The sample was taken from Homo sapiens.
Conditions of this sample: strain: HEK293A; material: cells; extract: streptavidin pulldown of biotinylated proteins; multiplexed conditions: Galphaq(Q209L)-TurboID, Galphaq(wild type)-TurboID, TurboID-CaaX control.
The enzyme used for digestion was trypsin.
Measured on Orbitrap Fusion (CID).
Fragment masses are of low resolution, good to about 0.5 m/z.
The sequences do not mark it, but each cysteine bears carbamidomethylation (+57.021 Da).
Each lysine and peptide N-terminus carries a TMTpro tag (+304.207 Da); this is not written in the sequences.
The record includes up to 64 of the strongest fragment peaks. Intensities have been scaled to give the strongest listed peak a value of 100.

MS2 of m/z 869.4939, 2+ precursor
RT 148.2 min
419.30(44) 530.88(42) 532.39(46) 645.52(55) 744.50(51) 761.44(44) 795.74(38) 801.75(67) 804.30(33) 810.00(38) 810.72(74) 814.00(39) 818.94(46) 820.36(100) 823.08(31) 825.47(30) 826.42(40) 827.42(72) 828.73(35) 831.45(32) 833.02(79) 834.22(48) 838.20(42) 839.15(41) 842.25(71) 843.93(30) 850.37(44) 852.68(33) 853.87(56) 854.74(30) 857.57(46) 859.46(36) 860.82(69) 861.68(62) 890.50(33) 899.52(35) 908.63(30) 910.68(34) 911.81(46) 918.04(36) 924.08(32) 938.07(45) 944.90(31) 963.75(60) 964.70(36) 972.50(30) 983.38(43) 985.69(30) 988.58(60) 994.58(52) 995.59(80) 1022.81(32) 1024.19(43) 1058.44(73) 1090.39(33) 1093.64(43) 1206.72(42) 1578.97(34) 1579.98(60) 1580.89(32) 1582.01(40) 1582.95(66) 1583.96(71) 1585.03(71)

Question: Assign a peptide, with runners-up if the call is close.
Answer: NLLVSGWWGFVR
Conf.: 98%

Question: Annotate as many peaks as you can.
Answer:
mz,ion
850.37,y6
994.58,y8
1093.64,y9
1206.72,y10
419.30,b1
532.39,b2
645.52,b3
744.50,b4
831.45,b5
860.82,precursor-H2O++

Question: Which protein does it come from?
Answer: Delta(14)-sterol reductase LBR (LBR, Q14739), residues 533 to 544.

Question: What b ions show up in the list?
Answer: b1, b2, b3, b4 and b5.